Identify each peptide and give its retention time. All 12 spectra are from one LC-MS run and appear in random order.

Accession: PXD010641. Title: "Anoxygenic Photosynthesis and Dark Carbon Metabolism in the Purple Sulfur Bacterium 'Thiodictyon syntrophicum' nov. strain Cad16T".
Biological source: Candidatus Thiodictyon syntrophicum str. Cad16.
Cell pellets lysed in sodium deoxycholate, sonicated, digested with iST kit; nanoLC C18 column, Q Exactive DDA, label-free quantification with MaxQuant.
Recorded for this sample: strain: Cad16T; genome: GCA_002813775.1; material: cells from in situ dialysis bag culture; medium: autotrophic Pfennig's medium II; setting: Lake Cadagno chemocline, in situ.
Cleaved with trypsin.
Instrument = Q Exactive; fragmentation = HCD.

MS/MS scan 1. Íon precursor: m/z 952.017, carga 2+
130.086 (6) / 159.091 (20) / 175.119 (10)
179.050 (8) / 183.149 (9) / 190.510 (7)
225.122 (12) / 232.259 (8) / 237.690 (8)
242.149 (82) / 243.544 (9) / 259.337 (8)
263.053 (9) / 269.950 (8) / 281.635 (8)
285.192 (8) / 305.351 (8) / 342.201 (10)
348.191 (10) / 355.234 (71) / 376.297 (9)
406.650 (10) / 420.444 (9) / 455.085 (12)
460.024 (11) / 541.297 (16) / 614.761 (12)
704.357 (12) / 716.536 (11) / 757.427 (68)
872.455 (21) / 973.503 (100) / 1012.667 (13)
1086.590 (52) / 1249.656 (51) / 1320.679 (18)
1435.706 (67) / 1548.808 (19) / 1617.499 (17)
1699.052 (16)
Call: LQLIDAYLTDGQAAAALR, firm, 99%
Matched peaks: {"y10": 973.503, "b2": 242.149, "b3": 355.234, "y8": 757.427, "y14": 1435.706, "y11": 1086.590, "y12": 1249.656, "y9": 872.455, "y15": 1548.808, "y13": 1320.679, "b2-17": 225.122, "internal-AYL": 348.191, "internal-LID": 342.201, "y1": 175.119}
tR = 89.0 min

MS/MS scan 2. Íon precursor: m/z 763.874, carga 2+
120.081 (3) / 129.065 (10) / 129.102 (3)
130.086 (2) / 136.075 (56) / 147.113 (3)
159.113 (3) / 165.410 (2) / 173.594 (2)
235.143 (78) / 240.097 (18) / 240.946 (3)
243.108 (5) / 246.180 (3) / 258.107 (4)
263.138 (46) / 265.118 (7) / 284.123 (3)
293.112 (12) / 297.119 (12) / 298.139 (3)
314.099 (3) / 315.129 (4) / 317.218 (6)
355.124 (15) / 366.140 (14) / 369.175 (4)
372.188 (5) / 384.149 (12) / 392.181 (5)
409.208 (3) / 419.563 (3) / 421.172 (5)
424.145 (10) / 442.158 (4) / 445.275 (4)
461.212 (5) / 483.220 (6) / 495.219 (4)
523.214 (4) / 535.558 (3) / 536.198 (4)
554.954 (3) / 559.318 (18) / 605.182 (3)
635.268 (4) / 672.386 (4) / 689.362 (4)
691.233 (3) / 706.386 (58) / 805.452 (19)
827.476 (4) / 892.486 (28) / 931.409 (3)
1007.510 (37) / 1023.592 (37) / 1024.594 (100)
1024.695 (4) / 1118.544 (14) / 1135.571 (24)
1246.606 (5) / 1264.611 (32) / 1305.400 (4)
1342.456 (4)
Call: VYEQDSVFNQAVK, good, 90%
Matched peaks: {"a2": 235.143, "y6": 706.386, "immonium Y": 136.075, "b2": 263.138, "y9": 1007.510, "y11": 1264.611, "y8": 892.486, "y10": 1135.571, "y7": 805.452, "y5": 559.318, "internal-EQ-18": 240.097, "y10-17": 1118.544, "internal-YE": 293.112, "internal-YE-28": 265.118, "y3": 317.218, "internal-FNQA": 461.212, "y11-18": 1246.606, "b3": 392.181, "internal-NQ": 243.108, "internal-YEQ": 421.172, "internal-EQ": 258.107, "b5": 635.268, "internal-YEQD": 536.198, "y6-17": 689.362, "y4": 445.275, "y1": 147.113, "immonium F": 120.081, "y2": 246.180, "y1-18": 129.102, "y1-17": 130.086}
tR = 48.0 min

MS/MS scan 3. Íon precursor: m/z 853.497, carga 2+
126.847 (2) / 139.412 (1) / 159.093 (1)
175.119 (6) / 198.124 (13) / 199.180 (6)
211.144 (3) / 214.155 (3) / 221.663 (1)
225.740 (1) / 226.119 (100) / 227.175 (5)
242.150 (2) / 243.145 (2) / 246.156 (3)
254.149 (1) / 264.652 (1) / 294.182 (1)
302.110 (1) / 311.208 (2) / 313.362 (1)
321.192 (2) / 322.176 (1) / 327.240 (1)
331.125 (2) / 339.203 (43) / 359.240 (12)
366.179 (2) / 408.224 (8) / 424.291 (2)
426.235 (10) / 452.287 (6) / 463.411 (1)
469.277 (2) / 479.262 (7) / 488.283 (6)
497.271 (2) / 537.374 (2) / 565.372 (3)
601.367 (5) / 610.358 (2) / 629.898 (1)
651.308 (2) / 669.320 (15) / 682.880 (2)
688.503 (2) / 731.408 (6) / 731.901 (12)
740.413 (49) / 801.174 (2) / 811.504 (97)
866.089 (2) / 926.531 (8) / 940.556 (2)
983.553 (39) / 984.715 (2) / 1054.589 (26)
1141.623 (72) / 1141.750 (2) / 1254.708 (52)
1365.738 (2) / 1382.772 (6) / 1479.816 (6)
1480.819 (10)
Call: LLPQLSAGDPLLEIAR, firm, 99%
Matched peaks: {"internal-PQ": 226.119, "y7": 811.504, "y11": 1141.623, "y12": 1254.708, "y14^2": 740.413, "internal-LPQ": 339.203, "y9": 983.553, "y10": 1054.589, "internal-PQ-28": 198.124, "y14-17^2": 731.901, "y3": 359.240, "internal-PQLS": 426.235, "y14 isotope": 1480.819, "y8": 926.531, "y1": 175.119, "a2": 199.180, "y13": 1382.772, "b4": 452.287, "y14-18^2": 731.408, "y14": 1479.816, "y4": 488.283, "y5": 601.367, "b2": 227.175, "internal-QL-28": 214.155, "y2": 246.156, "b5": 565.372, "internal-LP": 211.144, "y13-18^2": 682.880, "internal-PQLSA": 497.271, "a5": 537.374, "y13-17": 1365.738, "internal-QL": 242.150, "internal-SAGD": 331.125, "a4": 424.291}
tR = 91.1 min

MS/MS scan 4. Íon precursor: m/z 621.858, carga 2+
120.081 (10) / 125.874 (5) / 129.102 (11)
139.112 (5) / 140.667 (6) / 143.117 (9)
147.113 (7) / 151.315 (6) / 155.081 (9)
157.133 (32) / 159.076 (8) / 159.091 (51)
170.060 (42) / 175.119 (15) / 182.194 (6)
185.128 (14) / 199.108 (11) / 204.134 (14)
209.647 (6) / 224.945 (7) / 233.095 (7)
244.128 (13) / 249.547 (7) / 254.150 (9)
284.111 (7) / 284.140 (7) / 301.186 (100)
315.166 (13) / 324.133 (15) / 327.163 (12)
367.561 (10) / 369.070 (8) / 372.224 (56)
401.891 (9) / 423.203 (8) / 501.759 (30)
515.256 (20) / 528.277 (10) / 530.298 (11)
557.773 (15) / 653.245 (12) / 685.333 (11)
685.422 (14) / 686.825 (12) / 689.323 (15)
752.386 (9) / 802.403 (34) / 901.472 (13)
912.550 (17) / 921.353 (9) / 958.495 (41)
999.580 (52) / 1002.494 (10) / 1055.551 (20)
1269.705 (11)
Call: SGVSGGLITVAPGK, firm, 99%
Matched peaks: {"y3": 301.186, "y4": 372.224, "y11": 999.580, "y10": 912.550, "y2": 204.134, "y7": 685.422, "b3": 244.128, "internal-SGGL": 315.166, "y1-18": 129.102, "y1": 147.113}
tR = 47.2 min

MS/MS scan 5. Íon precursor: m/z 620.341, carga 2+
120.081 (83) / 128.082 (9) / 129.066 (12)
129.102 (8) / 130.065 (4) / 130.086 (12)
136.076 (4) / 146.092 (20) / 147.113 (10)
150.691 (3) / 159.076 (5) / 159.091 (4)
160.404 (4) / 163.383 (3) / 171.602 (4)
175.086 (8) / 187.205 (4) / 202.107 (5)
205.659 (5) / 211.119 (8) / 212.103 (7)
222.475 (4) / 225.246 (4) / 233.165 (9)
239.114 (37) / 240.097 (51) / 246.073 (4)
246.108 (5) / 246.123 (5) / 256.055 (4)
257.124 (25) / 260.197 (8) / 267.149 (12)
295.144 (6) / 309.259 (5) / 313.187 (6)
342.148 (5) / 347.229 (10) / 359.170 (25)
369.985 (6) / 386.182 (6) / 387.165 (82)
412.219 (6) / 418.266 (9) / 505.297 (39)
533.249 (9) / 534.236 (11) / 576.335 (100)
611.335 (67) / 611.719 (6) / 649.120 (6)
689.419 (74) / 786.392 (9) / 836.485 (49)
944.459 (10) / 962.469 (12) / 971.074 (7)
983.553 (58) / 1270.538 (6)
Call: QQFFLASASIK, firm, 99%
Matched peaks: {"y6": 576.335, "immonium F": 120.081, "b3-17": 387.165, "y7": 689.419, "prec-18^2": 611.335, "y9": 983.553, "b2-17": 240.097, "y8": 836.485, "y5": 505.297, "b2-18": 239.114, "b2": 257.124, "b9-18": 962.469, "y1-17": 130.086, "internal-FF-28": 267.149, "b4-17": 534.236, "y1": 147.113, "y3": 347.229, "y4": 418.266, "b4-18": 533.249, "y2": 260.197, "y1-18": 129.102, "b3-18": 386.182, "internal-FF": 295.144, "internal-SAS": 246.108, "internal-AS": 159.076}
tR = 61.7 min

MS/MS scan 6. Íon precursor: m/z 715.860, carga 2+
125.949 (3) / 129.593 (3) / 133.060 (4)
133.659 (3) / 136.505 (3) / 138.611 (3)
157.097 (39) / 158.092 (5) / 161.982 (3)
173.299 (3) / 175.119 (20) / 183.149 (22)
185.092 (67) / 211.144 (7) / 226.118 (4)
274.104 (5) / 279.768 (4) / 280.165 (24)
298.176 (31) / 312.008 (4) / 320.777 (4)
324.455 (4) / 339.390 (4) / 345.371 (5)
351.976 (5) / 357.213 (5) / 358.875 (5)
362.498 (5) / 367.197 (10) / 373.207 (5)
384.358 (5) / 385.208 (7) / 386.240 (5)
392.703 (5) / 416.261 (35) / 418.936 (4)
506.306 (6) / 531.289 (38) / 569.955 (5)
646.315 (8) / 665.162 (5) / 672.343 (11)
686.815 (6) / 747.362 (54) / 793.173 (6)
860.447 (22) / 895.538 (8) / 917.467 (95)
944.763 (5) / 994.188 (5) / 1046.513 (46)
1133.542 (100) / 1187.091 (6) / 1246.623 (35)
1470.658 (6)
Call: SPLSEGLTDDQLR, firm, 99%
Matched peaks: {"y10": 1133.542, "y8": 917.467, "b2": 185.092, "y6": 747.362, "y9": 1046.513, "a2": 157.097, "y4": 531.289, "y3": 416.261, "y11": 1246.623, "b3": 298.176, "b3-18": 280.165, "internal-PL-28": 183.149, "y7": 860.447, "y1": 175.119, "y12^2": 672.343, "b4-18": 367.197, "y5": 646.315, "b4": 385.208, "internal-PL": 211.144, "internal-SEG": 274.104, "y1-17": 158.092, "a4": 357.213}
tR = 53.3 min

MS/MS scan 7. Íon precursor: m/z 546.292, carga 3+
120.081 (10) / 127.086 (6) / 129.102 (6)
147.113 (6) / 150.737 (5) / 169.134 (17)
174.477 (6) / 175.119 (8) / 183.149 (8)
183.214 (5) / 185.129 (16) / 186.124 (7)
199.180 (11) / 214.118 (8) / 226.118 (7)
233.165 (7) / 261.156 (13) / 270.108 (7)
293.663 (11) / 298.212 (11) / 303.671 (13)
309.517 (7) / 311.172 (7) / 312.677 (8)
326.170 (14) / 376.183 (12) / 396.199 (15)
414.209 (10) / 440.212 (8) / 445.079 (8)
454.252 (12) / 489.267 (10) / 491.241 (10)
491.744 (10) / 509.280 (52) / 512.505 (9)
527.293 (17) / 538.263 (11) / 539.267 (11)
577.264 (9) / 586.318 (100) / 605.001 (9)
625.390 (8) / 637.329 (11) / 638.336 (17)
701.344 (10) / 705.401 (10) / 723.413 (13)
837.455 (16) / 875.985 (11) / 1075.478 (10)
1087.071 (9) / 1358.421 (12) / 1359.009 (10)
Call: EQRLPVNVDPLDNK, firm, 99%
Matched peaks: {"y5": 586.318, "b4-18": 509.280, "b4": 527.293, "b7": 837.455, "b3-18": 396.199, "internal-DPL": 326.170, "y2": 261.156, "b6": 723.413, "b5-18^2": 303.671, "y3": 376.183, "y5^2": 293.663, "b3": 414.209, "b6-18": 705.401, "y6": 701.344, "y4": 489.267, "internal-PLDN": 440.212, "internal-VN": 214.118, "b5^2": 312.677, "internal-PVN": 311.172, "internal-VN-28": 186.124, "y1": 147.113, "y1-18": 129.102}
tR = 53.1 min

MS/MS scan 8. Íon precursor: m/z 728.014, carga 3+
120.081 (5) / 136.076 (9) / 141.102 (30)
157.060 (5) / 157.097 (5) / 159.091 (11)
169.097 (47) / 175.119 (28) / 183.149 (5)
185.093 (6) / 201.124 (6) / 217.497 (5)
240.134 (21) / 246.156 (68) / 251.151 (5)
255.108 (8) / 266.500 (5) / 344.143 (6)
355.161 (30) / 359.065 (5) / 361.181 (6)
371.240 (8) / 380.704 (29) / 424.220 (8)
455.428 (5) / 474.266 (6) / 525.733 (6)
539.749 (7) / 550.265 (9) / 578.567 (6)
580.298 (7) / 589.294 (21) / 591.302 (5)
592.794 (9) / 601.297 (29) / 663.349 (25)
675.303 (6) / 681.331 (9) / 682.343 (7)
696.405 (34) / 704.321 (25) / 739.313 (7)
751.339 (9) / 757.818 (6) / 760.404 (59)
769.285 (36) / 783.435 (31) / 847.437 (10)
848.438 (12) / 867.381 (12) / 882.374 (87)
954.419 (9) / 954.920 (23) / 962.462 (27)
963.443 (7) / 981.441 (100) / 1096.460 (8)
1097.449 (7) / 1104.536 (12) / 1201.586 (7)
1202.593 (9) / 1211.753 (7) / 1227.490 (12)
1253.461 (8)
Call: SDWQHDIVPAADSPLDM[+15.9949]IR, firm, 99%
Matched peaks: {"b8": 981.441, "b7": 882.374, "y6": 760.404, "internal-PA": 169.097, "b6": 769.285, "y6-64": 696.405, "y7-64": 783.435, "internal-PAAD": 355.161, "internal-PA-28": 141.102, "y6^2": 380.704, "y11^2": 601.297, "y1": 175.119, "y8": 962.462, "y5": 663.349, "internal-PAA": 240.134, "y10": 1104.536, "immonium W": 159.091, "y7": 847.437, "y11 isotope": 1202.593, "y4": 550.265, "b14-18^2": 751.339, "y3-64": 371.240, "y7^2": 424.220, "y11": 1201.586, "b9^2": 539.749, "internal-SP": 185.093, "internal-SP-28": 157.097}
Likely co-fragmented peptide: ASNPDFAHLMNDYDDLDAR [z=3] - y2 246.156, y3 361.181, y4 474.266, y5 589.294, y6 704.321, y7 867.381, y9 1096.460, y10 1227.490
tR = 74.1 min

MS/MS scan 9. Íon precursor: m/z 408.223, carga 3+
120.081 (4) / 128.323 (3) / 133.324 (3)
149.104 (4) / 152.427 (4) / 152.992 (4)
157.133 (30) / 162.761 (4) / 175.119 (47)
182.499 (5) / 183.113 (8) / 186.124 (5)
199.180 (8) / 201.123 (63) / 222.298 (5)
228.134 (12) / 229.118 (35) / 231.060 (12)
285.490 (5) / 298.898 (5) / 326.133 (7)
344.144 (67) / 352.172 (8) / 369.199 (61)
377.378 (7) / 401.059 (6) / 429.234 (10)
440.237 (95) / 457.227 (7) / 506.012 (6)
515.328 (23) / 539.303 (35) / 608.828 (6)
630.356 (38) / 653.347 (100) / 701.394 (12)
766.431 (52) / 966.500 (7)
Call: IDDIINVAGHR, firm, 99%
Matched peaks: {"y6": 653.347, "y4": 440.237, "b3": 344.144, "a2": 201.123, "y3": 369.199, "y7": 766.431, "y1": 175.119, "b2": 229.118, "y5": 539.303, "internal-IN": 228.134, "internal-DD": 231.060, "a4": 429.234, "y3-17": 352.172, "b4": 457.227, "b3-18": 326.133}
tR = 40.9 min

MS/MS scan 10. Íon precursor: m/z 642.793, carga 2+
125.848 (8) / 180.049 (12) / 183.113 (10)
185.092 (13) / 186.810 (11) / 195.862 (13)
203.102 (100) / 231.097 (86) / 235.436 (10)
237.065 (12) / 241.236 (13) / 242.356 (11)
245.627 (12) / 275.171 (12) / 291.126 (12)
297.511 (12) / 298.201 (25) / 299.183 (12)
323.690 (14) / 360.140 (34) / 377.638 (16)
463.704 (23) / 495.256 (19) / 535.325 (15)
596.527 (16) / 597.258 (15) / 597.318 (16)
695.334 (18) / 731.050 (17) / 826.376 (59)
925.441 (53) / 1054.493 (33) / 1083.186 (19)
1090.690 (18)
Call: TEEVMAEGYQK, firm, 99%
Matched peaks: {"a2": 203.102, "b2": 231.097, "y7": 826.376, "y8": 925.441, "b3": 360.140, "y9": 1054.493, "y4": 495.256, "y6": 695.334, "y2": 275.171}
tR = 27.7 min

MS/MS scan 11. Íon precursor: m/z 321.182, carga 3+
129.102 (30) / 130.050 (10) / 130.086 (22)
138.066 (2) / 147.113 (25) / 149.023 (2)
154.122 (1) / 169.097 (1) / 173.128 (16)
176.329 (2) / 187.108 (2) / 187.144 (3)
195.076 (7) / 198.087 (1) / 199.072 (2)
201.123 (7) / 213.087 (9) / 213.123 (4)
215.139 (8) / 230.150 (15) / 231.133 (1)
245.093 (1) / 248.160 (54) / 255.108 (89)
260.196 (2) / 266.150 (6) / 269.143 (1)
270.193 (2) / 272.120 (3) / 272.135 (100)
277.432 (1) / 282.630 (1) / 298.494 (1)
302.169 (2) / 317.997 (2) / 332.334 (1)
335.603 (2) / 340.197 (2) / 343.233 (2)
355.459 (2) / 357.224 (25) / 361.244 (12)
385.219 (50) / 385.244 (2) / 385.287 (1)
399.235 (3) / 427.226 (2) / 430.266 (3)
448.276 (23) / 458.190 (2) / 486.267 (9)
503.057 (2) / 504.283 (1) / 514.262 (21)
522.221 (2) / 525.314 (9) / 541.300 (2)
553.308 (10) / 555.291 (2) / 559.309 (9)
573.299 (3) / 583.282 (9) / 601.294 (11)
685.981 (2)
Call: DRIESLTK, firm, 99%
Matched peaks: {"b2": 272.135, "b2-17": 255.108, "y2": 248.160, "b3": 385.219, "y1-18": 129.102, "y1": 147.113, "a3": 357.224, "y4": 448.276, "y1-17": 130.086, "b4": 514.262, "internal-SL-28": 173.128, "y2-18": 230.150, "y3": 361.244, "b5": 601.294, "y5-18": 559.309, "a4": 486.267, "b5-18": 583.282, "internal-LT": 215.139, "internal-SL": 201.123, "a5": 573.299, "y4-18": 430.266, "internal-RIE": 399.235, "internal-LT-28": 187.144, "internal-SLT": 302.169, "y3-18": 343.233, "internal-RI": 270.193, "y2-17": 231.133}
tR = 17.4 min

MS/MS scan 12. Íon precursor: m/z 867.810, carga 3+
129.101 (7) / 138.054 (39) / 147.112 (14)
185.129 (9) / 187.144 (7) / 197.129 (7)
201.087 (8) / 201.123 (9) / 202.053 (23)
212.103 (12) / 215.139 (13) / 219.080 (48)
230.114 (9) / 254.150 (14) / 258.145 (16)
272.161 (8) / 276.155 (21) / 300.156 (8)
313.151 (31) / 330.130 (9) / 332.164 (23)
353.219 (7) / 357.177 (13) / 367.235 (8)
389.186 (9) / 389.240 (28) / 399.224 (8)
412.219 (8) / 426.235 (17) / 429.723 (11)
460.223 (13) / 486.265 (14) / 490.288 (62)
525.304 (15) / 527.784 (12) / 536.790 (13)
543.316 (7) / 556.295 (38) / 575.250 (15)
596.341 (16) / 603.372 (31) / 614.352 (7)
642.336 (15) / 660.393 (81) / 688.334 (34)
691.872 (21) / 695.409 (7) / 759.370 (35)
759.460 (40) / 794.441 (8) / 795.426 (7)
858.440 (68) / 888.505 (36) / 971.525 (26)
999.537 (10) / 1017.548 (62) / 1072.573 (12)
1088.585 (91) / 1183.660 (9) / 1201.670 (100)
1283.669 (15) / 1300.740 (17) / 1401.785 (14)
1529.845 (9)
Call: AM[+15.9949]LQDIAVLTGATVIAEEVGLTLEK, firm, 99%
Matched peaks: {"y11": 1201.670, "y10": 1088.585, "y6": 660.393, "b8": 858.440, "y4": 490.288, "y9": 1017.548, "b2": 219.080, "y7": 759.460, "y8": 888.505, "b7": 759.370, "b6": 688.334, "y5": 603.372, "y3": 389.240, "b9": 971.525, "b3": 332.164, "y2": 276.155, "y12": 1300.740, "y2-18": 258.145, "b13-18": 1283.669, "b5": 575.250, "internal-LTG-18": 254.150, "y1": 147.112, "y13": 1401.785, "internal-LQD": 357.177, "b4": 460.223, "internal-LT": 215.139, "internal-TGA-18": 212.103, "b10": 1072.573, "y9-18": 999.537, "y11-18": 1183.660, "internal-IA": 185.129, "internal-AEE": 330.130, "internal-TGA": 230.114, "y15": 1529.845, "internal-M[+15.9949]LQ": 389.186, "internal-TV": 201.123, "internal-DIAV": 399.224, "b8-64": 794.441, "internal-DIA": 300.156, "internal-AE": 201.087, "internal-LTG": 272.161, "y1-18": 129.101, "internal-LT-28": 187.144, "internal-LT-18": 197.129}
tR = 99.0 min